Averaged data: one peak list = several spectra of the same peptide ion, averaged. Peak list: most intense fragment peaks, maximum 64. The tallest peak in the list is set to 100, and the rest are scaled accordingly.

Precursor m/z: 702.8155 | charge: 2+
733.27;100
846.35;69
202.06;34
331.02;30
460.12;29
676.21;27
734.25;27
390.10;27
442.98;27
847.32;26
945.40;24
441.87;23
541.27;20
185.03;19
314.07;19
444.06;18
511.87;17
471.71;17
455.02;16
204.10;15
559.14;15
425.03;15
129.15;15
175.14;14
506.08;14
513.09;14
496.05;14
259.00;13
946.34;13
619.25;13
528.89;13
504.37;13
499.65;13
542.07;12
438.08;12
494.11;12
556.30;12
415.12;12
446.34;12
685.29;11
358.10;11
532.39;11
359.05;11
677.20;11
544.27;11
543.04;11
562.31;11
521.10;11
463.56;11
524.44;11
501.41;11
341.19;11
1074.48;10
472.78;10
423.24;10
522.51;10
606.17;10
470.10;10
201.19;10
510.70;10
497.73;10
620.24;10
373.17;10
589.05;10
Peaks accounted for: y2 +GK 204.10, y4 +GE 390.10, y6 +GD 562.31, y7 +G 619.25, y8 +G 676.21, y9 +G 733.27, y10 +L 846.35, y11 +V 945.40, y12 +E 1074.48, b2 +SN 202.06, b3 +E 331.02, b4 +E 460.12, b5 +V 559.14, b2-NH3 185.03, b3-NH3 314.07, b5-H2O 541.27, y8 iso1 677.20, y9 iso1 734.25, y10 iso1 847.32, y11 iso1 946.34
Peptide call: SNEEVLGGGGDGEGK
How sure: very high
Other candidates: n/a
Mods: none
Theoretical neutral mass: 1403.6165 Da
Backbone bonds with an ion: 10 of 14
Order not shown by the fragments: S1-N2, G10-D11, G12-E13, G14-K15

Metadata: Sample source (organism): Zea mays. Spectra were acquired by HCD fragmentation. Fragment m/z values are accurate only to about 0.5.